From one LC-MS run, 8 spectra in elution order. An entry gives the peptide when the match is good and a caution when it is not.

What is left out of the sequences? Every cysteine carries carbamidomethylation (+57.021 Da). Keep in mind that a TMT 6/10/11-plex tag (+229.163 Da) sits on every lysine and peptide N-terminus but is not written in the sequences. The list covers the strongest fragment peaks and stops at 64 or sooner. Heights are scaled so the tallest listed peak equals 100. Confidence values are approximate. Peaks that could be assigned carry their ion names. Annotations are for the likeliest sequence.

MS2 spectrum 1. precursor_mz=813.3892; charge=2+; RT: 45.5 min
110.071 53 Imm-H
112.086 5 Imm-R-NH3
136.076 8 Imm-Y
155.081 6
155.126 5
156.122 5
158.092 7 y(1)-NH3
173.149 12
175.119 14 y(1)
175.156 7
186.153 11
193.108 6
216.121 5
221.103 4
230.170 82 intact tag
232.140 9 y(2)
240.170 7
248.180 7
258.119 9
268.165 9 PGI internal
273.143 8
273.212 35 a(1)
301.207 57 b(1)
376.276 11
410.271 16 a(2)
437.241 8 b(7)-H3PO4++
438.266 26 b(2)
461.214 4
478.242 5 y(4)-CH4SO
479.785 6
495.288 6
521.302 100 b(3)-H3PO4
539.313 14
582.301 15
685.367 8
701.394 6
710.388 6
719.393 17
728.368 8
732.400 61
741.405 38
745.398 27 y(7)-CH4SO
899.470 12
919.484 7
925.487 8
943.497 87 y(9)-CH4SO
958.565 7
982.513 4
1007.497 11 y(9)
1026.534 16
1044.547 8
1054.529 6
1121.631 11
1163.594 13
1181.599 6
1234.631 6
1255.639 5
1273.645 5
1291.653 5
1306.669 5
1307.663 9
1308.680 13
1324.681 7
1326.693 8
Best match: AHT[Phospho]PTPGIYM[Oxidation]GR
Confidence: 0.30
Could also be: AHTPT[Phospho]PGIYM[Oxidation]GR [0.20]
Same sequence; the site is what is uncertain.

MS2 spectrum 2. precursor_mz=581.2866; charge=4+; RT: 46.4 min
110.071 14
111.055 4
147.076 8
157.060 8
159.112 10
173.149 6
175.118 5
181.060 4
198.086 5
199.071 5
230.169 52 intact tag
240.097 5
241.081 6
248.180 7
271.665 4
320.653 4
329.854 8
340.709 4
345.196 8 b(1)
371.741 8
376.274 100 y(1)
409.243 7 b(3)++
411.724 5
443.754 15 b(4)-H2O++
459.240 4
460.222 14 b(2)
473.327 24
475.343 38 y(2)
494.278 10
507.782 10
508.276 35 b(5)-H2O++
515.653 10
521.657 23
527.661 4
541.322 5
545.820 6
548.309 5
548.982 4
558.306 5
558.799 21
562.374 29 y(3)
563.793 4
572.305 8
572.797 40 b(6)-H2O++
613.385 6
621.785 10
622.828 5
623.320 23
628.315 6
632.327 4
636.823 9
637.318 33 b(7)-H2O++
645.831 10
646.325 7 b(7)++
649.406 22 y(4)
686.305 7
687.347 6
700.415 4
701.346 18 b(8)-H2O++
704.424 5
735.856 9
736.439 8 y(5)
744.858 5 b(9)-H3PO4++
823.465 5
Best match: N[Deamidated]DKSEEEQS[Phospho]SSSVK
Confidence: 0.70
Could also be: NDKS[Phospho]EEEQSSSSVK selected as M+1 [0.10]

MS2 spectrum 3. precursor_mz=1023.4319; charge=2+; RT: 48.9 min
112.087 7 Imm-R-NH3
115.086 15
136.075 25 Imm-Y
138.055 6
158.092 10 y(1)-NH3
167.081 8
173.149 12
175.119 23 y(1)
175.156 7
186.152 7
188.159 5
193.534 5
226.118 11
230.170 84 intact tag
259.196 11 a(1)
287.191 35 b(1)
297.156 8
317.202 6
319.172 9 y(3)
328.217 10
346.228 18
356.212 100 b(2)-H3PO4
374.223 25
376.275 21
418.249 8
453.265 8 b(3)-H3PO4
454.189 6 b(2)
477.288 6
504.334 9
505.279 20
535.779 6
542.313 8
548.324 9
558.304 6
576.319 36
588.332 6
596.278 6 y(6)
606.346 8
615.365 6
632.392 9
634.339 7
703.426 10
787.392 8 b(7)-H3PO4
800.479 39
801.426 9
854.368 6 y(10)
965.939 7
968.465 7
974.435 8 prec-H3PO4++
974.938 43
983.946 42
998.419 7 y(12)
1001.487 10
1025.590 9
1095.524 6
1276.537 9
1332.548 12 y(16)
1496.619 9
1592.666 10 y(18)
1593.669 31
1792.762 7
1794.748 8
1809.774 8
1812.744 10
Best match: GS[Phospho]PYGGGYGSGGGSGGYGSR
Confidence: 0.99
Elemental formula: C80[13C]4H122N24[15N]O33P | Error: +0.7 ppm | Cleavages seen: 8 of 19 | Protein's organism: Homo sapiens

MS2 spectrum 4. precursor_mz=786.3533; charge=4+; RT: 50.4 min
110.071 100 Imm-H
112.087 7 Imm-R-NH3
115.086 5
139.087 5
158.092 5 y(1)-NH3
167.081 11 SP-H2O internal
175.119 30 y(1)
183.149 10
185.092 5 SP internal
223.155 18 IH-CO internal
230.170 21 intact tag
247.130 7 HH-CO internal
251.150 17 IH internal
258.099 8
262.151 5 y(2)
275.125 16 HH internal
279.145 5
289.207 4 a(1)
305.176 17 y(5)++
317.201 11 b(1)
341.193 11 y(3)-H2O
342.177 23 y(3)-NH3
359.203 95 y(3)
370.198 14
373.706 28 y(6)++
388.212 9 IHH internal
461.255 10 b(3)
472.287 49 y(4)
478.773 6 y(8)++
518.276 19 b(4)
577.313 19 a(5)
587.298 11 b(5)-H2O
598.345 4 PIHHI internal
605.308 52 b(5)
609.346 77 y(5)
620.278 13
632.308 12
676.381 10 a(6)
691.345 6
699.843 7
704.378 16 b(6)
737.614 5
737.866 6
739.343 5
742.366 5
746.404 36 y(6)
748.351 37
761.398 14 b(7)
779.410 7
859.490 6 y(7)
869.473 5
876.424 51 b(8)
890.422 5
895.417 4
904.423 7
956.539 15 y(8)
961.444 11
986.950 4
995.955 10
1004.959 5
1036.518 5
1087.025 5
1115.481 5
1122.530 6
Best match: SGSGSVGN[Deamidated]GS[Phospho]S[Phospho]RYSPSQNSPIHHIPSR
Confidence: 0.45
Could also be: SGSGSVGNGSSRYS[Phospho]PSQNS[Phospho]PIHHIPSR selected as M+1 [0.05]; SGSGSVGNGSS[Phospho]RYSPSQNS[Phospho]PIHHIPSR selected as M+1 [0.05]; SGSGSVGNGS[Phospho]SRYSPSQNS[Phospho]PIHHIPSR selected as M+1 [0.05]

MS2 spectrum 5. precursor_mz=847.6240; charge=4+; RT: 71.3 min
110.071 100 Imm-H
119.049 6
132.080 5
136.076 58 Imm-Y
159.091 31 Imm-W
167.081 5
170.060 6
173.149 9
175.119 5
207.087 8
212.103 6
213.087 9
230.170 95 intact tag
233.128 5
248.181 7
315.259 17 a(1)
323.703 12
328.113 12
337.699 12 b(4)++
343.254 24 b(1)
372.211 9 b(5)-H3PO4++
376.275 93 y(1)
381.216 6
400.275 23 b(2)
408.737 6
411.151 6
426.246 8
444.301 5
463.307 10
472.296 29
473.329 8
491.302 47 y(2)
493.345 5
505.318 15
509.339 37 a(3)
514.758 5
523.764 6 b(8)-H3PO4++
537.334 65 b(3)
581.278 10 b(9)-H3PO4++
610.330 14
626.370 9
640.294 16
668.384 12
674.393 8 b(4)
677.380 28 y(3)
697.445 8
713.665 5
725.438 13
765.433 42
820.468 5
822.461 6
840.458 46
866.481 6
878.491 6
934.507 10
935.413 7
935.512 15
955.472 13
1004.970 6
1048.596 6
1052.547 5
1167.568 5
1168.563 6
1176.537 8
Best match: IGHHS[Phospho]TSDDSSAYRS[Phospho]VDEVNYWDK selected as M+1
Confidence: 0.10
Could also be: IGHHS[Phospho]TSDDSS[Phospho]AYRSVDEVNYWDK selected as M+1 [0.10]; IGHHS[Phospho]TSDDS[Phospho]SAYRSVDEVNYWDK selected as M+1 [0.10]; IGHHS[Phospho]TSDDSSAY[Phospho]RSVDEVNYWDK selected as M+1 [0.10]
Same sequence; the site is what is uncertain.

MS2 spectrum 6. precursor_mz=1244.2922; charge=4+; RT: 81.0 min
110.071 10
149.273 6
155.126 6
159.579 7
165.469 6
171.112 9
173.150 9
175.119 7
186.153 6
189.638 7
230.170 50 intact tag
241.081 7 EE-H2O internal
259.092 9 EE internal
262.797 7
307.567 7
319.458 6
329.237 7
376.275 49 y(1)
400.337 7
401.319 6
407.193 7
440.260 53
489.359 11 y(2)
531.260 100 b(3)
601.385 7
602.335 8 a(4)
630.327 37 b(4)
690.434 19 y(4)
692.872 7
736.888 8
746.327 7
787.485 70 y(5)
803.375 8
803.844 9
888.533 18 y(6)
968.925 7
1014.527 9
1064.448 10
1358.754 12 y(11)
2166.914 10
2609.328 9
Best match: GEDVPS[Phospho]EEEEEEENGFEDRKDDS[Phospho]DDDGGGWITPSNIK selected as M+1
Confidence: 0.35
Could also be: GEDVPS[Phospho]EEEEEEEN[Deamidated]GFEDRKDDS[Phospho]DDDGGGWITPSNIK [0.25]
The extra dalton could be deamidation or an isotope peak.

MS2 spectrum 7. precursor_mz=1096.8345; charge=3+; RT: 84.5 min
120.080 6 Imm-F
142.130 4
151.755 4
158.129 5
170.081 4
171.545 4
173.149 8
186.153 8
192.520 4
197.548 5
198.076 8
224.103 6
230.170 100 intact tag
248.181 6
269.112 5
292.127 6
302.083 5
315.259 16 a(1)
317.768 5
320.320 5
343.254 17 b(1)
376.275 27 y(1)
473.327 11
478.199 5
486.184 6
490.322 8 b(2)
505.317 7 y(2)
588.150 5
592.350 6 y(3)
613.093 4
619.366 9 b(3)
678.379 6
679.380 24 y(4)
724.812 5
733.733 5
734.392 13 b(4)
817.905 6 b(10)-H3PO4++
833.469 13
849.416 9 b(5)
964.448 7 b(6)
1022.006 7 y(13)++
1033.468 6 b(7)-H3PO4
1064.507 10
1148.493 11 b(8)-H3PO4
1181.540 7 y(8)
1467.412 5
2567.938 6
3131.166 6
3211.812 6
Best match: LFEDDDS[Phospho]N[Deamidated]EKLFDEEEDSSEK
Confidence: 0.85
Elemental formula: C129[13C]12H214N26[15N]3O58P | Error: +2.4 ppm | Cleavages seen: 12 of 20 | Protein's organism: Homo sapiens

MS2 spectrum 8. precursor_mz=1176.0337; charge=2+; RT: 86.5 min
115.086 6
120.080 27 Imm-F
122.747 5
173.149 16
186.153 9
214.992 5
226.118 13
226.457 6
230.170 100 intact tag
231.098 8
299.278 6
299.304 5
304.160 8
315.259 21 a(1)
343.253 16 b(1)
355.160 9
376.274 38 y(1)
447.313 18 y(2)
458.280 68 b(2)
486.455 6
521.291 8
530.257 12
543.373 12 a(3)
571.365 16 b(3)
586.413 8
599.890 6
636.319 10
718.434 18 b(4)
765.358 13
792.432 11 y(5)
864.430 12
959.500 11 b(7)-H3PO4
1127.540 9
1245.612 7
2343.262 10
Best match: IDLFGS[Phospho]DDEEESEEAK
Confidence: 0.98
Elemental formula: C91[13C]8H154N19[15N]2O42P | Error: +0.9 ppm | Cleavages seen: 7 of 15 | Protein's organism: Homo sapiens

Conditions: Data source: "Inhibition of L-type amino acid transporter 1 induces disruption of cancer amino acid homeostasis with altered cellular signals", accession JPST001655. This one is from Homo sapiens. Tryptic phosphopeptides enriched by Fe(III)-IMAC, TMT 10-plex labeled, mixed, high pH C18 fractionated; nano LC-MS/MS on Q Exactive, MS2-based TMT quantitation. Conditions of this sample: material: biliary tract cancer cells; strain: KKU-100; time: 15 min; extract: Fe(III)-IMAC phosphopeptide enrichment. Protease for the digest: trypsin. Acquired on Q Exactive.